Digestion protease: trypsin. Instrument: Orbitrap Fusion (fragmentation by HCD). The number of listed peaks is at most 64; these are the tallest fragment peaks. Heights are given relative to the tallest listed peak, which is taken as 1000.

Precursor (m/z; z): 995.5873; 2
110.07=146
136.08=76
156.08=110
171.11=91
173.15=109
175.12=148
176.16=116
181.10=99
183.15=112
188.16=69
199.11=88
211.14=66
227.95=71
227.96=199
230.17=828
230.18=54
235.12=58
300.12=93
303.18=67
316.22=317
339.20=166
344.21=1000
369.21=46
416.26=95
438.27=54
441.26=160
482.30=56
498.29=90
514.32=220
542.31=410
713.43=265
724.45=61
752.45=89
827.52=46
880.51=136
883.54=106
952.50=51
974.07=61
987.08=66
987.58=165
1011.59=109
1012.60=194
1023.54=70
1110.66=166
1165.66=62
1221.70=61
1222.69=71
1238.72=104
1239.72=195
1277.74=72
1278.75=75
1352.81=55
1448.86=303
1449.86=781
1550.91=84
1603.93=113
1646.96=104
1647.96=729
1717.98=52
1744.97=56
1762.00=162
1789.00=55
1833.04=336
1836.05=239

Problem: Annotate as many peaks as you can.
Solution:
* 175.12 = y1
* 303.18 = y3
* 416.26 = y4
* 713.43 = y7
* 883.54 = y9
* 1011.59 = y10
* 1110.66 = y11
* 1238.72 = y12
* 1448.86 = y14
* 1646.96 = y16
* 344.21 = b1
* 441.26 = b2
* 542.31 = b3
* 752.45 = b5
* 880.51 = b6
* 1277.74 = b10
* 1221.70 = y12-NH3
* 316.22 = a1
* 514.32 = a3
* 724.45 = a5
* 987.08 = precursor-NH3^2
* 339.20 = int. PIQ
* 369.21 = int. GLPT
* 438.27 = int. PIQV
* 482.30 = int. PTVLA
* 230.17 = whole tag
* 1222.69 = y12-NH3 isotope
* 1278.75 = b10 isotope

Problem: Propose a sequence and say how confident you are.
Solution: [TMT6plex]-NPTPIQVQGLPTVLAGR
Probability: 0.99
Other contenders: n/a